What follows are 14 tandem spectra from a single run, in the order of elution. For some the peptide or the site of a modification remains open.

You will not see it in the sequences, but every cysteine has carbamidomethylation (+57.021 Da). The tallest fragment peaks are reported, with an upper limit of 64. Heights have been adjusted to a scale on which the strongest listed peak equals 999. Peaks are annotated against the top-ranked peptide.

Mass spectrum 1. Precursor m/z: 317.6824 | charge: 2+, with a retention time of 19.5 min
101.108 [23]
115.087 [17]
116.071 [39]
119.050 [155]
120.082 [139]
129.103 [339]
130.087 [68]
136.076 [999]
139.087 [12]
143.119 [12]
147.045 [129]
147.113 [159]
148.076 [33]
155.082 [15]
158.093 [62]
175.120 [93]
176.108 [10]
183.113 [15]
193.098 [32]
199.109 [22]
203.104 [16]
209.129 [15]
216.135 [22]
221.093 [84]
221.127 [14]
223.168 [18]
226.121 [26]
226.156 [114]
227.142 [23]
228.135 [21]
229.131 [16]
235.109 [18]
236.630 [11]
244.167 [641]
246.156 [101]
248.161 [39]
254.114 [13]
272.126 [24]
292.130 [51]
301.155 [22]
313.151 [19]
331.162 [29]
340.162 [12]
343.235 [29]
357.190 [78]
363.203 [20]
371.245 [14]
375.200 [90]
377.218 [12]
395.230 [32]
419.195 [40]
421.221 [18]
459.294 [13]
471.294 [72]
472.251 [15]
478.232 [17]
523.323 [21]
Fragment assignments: nothing assigned
Top candidate: unknown

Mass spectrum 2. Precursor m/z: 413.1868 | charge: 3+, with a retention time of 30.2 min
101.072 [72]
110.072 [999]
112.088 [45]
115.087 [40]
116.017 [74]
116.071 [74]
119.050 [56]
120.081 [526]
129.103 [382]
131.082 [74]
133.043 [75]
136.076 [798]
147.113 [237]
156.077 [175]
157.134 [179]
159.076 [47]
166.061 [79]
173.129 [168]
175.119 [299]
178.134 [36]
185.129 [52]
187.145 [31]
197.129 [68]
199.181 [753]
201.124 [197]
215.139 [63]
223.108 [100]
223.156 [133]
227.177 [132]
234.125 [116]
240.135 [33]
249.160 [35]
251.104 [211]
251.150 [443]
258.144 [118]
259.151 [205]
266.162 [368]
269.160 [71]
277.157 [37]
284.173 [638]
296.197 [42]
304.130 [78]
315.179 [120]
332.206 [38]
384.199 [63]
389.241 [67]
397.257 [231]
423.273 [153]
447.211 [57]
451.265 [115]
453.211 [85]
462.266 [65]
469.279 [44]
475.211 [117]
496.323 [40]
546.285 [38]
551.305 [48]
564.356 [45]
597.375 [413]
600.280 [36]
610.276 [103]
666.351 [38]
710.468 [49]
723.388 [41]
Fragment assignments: {"175.119": "y1 +R", "453.211": "y3 +YD", "600.280": "y4 +F", "315.179": "b3 +RTG", "475.211": "b4 +C", "112.088": "imm R-NH3", "120.081": "imm F", "133.043": "imm C(cam)", "136.076": "imm Y"}
Top candidate: RTGCYFYDR - 0.55

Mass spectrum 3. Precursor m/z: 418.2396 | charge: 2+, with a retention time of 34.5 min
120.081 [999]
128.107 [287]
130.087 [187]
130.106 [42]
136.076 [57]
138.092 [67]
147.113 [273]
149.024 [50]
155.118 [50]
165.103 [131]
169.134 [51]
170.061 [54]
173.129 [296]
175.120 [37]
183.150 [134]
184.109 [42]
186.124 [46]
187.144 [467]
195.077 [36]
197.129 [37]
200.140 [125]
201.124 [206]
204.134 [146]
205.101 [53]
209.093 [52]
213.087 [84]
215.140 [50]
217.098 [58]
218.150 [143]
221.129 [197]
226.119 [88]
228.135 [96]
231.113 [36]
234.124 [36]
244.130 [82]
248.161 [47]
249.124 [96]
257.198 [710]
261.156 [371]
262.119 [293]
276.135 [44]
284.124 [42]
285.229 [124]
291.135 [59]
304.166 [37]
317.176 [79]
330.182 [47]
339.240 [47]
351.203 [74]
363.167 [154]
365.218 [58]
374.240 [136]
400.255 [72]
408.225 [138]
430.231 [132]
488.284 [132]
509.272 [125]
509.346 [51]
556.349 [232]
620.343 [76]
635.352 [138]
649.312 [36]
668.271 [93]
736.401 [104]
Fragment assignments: {"147.113": "y1 +K", "261.156": "y2 +N", "374.240": "y3 +I", "488.284": "y4 +N", "635.352": "y5 +F", "736.401": "y6 +T", "201.124": "b2 +VT", "130.087": "y1-NH3", "244.130": "y2-NH3", "330.182": "b3-H2O", "173.129": "a2", "363.167": "int. TFN", "120.081": "imm F"}
Top candidate: VTFNINK - 0.95
Formula: C38H62N10O11; Calculated mass: 834.4600 Da; Intensity explained: 37%; Protein: Methyl-accepting chemotaxis protein (HMPREF9195_00247, A0AA87NN39)

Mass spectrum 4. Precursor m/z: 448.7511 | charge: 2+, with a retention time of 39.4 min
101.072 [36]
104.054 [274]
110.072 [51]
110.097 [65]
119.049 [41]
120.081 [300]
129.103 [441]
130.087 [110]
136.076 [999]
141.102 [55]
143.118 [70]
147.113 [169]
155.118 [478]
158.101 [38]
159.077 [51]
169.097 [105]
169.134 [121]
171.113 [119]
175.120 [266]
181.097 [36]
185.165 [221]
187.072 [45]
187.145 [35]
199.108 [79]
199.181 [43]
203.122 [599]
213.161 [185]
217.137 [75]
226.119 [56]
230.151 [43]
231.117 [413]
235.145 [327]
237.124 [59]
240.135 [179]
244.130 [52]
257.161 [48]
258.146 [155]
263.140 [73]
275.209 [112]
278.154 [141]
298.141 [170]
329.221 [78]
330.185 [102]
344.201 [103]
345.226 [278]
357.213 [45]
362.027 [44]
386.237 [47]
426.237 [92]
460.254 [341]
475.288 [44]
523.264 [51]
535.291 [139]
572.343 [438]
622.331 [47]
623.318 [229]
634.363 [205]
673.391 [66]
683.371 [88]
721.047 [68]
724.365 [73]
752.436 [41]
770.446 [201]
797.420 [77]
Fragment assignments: nothing assigned
Top candidate: not identified
Seems to contain ions of: VMVLMPTPAEKK/3 at m/z 448.59, with y1 147.113, b2 231.117, y2 275.209, b3 330.185, y4 475.288, y5 572.343, y6 673.391, y7 770.446

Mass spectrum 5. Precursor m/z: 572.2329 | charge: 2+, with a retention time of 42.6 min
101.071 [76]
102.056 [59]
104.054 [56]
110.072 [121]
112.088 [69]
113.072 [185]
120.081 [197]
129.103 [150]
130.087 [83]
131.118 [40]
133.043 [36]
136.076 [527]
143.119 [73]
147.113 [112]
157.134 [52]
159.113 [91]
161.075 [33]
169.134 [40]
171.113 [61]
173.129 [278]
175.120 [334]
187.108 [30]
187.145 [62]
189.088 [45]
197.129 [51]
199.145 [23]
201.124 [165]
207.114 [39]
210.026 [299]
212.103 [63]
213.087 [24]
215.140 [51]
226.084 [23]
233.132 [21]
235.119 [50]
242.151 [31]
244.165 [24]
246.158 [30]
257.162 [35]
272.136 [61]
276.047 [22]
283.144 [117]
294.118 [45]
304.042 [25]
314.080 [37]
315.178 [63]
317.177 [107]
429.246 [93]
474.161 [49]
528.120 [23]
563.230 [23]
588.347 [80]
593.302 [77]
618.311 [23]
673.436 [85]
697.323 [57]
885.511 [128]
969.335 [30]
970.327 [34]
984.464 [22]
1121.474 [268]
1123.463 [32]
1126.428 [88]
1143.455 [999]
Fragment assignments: nothing assigned
Top candidate: unknown

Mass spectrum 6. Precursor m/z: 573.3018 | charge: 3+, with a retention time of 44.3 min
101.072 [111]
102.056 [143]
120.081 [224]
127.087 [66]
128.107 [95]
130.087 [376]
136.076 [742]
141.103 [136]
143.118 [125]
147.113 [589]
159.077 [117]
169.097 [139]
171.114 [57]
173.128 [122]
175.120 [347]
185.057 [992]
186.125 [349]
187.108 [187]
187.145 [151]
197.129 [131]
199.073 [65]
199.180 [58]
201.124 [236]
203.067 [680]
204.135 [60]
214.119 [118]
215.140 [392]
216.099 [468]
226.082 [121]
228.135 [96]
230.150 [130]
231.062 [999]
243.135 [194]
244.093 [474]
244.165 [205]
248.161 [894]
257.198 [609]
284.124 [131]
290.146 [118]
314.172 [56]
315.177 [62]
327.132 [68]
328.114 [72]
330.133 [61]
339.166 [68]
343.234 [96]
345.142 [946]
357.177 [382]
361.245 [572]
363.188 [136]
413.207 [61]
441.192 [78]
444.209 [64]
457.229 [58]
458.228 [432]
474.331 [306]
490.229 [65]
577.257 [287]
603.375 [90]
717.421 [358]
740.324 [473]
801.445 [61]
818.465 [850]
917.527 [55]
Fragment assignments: nothing assigned
Top candidate: none found

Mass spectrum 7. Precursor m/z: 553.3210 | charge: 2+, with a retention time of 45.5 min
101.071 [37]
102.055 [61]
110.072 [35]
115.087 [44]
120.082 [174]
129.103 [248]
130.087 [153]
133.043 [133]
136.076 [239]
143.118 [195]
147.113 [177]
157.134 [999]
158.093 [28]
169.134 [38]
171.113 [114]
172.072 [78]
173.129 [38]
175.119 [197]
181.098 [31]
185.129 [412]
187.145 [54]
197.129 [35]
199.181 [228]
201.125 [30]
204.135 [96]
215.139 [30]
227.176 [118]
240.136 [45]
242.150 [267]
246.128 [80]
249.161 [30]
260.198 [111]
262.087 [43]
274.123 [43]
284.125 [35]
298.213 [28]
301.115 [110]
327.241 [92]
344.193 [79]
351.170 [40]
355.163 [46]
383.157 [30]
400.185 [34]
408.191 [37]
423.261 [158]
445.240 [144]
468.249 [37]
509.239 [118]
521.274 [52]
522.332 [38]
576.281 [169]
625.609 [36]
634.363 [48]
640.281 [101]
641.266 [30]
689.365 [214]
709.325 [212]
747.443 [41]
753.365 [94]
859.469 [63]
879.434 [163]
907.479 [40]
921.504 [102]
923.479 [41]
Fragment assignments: {"147.113": "y1 +K", "260.198": "y2 +L", "423.261": "y3 +Y", "522.332": "y4 +V", "921.504": "y8", "185.129": "b2 +AL", "242.150": "b3 +G", "129.103": "y1-H2O", "130.087": "y1-NH3", "157.134": "a2", "301.115": "int. GNE", "400.185": "int. GNEV", "102.055": "imm E", "136.076": "imm Y"}
Top candidate: ALGNEVVYLK - 0.70
Apparently also in the isolation window: ALGIIMTGM(ox)GK/2 at m/z 554.30, with y2 204.135, y3 351.170, y4 408.191, y5 509.239, y6 640.281, y7 753.365

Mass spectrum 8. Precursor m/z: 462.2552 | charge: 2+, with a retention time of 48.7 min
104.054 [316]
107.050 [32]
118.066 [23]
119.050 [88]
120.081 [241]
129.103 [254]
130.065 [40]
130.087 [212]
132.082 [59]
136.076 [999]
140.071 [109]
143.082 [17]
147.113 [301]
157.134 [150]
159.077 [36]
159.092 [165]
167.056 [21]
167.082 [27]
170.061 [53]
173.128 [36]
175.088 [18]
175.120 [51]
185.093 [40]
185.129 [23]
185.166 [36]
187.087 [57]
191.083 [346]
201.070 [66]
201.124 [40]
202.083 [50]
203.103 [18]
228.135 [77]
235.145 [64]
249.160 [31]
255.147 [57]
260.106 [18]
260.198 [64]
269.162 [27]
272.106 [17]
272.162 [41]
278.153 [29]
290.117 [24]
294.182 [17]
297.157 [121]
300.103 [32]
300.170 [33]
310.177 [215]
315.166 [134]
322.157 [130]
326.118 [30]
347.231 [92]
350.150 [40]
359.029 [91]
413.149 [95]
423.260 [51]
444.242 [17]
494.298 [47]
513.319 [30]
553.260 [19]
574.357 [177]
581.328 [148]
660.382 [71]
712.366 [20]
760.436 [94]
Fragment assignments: {"147.113": "y1 +K", "260.198": "y2 +I", "347.231": "y3 +S", "574.357": "y5 +LN", "760.436": "y6 +W", "350.150": "b2 +YW", "129.103": "y1-H2O", "130.087": "y1-NH3", "444.242": "y4-NH3", "322.157": "a2", "297.157": "int. LNS-H2O", "315.166": "int. LNS", "136.076": "imm Y", "159.092": "imm W"}
Top candidate: YWLNSIK - 0.75

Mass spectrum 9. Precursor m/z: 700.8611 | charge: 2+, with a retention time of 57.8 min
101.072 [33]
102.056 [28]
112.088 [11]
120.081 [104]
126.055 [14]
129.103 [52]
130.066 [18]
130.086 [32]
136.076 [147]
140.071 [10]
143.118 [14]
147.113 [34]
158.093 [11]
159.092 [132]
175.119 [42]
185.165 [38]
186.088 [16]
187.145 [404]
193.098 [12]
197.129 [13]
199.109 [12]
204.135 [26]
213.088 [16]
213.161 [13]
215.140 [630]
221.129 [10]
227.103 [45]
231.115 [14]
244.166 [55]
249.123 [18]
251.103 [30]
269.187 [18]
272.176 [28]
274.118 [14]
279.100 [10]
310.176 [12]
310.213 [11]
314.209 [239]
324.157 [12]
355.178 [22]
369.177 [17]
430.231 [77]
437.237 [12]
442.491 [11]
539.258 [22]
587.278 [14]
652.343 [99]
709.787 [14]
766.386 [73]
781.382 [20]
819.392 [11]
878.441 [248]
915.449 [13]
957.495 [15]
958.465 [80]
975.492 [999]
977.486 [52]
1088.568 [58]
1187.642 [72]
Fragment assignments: nothing assigned
Top candidate: none found
Seems to contain ions of: TIVIPPELGYGSR/2 at m/z 701.39, with y1 175.119, b2 215.140, b3 314.209, y5 539.258, y6 652.343, y7 781.382, y8 878.441, y9 975.492, y10 1088.568, y11 1187.642

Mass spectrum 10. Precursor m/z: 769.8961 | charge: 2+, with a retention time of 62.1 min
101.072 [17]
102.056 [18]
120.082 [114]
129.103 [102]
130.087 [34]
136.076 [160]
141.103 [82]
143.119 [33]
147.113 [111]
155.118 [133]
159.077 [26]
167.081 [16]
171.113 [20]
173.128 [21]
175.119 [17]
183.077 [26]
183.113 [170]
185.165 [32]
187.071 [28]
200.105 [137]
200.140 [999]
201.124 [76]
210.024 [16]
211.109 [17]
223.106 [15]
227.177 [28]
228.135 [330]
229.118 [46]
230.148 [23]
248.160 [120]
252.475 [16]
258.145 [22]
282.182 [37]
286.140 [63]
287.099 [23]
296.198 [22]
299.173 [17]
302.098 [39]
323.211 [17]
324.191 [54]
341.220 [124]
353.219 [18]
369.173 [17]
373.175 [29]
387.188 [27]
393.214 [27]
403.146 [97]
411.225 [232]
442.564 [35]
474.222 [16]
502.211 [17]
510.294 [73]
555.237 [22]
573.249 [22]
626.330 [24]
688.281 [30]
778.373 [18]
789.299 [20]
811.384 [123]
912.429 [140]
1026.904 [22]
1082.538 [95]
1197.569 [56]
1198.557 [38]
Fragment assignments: nothing assigned
Top candidate: no peptide assigned

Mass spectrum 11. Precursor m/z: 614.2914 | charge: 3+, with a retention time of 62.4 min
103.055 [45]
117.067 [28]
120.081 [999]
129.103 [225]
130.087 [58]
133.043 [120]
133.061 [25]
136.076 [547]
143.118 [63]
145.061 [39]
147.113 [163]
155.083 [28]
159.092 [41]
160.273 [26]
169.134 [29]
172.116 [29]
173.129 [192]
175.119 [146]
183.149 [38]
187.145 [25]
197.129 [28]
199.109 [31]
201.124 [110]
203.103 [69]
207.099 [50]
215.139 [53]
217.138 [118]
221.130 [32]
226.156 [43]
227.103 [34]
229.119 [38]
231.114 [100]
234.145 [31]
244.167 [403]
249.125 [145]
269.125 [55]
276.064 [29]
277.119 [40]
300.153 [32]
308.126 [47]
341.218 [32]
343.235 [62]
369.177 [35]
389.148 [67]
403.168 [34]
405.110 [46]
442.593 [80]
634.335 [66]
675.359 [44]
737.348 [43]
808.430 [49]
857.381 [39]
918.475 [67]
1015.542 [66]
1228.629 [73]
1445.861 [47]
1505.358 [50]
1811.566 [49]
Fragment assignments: nothing assigned
Top candidate: unassigned

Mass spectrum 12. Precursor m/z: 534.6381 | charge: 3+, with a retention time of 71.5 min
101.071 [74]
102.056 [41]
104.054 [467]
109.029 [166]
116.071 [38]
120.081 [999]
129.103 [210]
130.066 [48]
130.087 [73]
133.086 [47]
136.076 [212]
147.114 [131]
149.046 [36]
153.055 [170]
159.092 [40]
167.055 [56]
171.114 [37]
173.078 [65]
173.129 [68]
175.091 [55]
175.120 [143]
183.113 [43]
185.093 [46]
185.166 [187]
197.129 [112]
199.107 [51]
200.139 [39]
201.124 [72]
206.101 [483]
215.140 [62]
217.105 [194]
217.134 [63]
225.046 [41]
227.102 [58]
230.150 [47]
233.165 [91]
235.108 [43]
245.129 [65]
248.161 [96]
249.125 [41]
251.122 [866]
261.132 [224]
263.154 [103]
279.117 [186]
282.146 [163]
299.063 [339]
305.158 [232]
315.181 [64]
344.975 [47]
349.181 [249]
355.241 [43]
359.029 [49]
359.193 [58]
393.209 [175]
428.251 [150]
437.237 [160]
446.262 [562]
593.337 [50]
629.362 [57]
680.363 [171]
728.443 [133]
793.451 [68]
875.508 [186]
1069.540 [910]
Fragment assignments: nothing assigned
Top candidate: not identified

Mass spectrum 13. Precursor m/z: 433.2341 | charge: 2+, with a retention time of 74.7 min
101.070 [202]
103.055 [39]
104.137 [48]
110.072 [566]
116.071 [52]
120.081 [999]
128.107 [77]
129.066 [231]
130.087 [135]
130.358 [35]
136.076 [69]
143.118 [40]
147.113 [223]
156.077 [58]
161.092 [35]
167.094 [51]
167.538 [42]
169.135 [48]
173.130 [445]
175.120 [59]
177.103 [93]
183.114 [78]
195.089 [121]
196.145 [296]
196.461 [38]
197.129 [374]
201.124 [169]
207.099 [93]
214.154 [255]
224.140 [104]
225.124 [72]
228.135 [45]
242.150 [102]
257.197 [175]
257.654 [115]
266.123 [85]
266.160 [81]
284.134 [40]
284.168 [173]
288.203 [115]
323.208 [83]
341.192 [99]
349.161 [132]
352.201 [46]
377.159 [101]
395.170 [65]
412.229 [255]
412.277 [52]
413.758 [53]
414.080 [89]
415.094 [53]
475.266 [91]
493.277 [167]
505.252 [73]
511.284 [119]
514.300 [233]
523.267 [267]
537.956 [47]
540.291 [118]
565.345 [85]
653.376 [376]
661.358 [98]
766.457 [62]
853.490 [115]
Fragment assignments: nothing assigned
Top candidate: no reliable match

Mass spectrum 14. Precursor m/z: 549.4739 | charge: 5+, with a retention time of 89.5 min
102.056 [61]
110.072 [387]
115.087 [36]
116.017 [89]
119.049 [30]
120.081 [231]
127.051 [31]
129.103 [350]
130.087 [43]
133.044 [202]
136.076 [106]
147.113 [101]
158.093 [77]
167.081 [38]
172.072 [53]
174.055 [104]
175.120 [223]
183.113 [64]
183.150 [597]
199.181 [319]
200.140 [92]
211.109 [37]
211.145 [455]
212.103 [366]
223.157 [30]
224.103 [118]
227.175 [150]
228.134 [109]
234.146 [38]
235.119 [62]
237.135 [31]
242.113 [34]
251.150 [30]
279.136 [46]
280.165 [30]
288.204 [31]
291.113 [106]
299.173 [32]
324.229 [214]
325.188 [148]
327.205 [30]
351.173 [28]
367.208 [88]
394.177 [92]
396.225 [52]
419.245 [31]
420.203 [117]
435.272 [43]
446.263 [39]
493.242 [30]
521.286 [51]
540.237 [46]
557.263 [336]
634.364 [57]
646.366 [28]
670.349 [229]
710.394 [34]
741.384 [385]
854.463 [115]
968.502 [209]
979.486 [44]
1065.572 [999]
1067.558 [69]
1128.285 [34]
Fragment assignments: {"147.113": "y1 +K", "234.146": "y2 +S", "394.177": "y3 +C", "493.242": "y4 +V", "228.134": "b2 +LN", "299.173": "b3 +A", "396.225": "b4 +P", "646.366": "b6 +HL", "129.103": "y1-H2O", "130.087": "y1-NH3", "211.109": "b2-NH3", "200.140": "a2", "102.056": "imm E", "110.072": "imm H", "133.044": "imm C(cam)"}
Top candidate: LNAPHLVECANCGNLILSHHVCSK - 0.90
Formula: C115H187N37O35S3; Calculated mass: 2742.3152 Da; Intensity explained: 19%; Protein: Large ribosomal subunit protein bL32 (rpmF, A0AA87TFZ5)
Apparently also in the isolation window: GSPLIIPNLAIHMNR/3 at m/z 549.31, with y1 175.120, b3 242.113, y3 420.203, y4 557.263, y5 670.349, y6 741.384, y7 854.463, y9 1065.572

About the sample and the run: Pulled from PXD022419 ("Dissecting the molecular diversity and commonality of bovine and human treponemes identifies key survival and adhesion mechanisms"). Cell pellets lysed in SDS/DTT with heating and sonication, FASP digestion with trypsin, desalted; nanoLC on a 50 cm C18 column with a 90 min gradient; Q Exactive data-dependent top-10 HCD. Experimental condition: organism: Treponema sp. T19; material: cell pellet. Proteins were proteolysed with trypsin. Recorded on Q Exactive.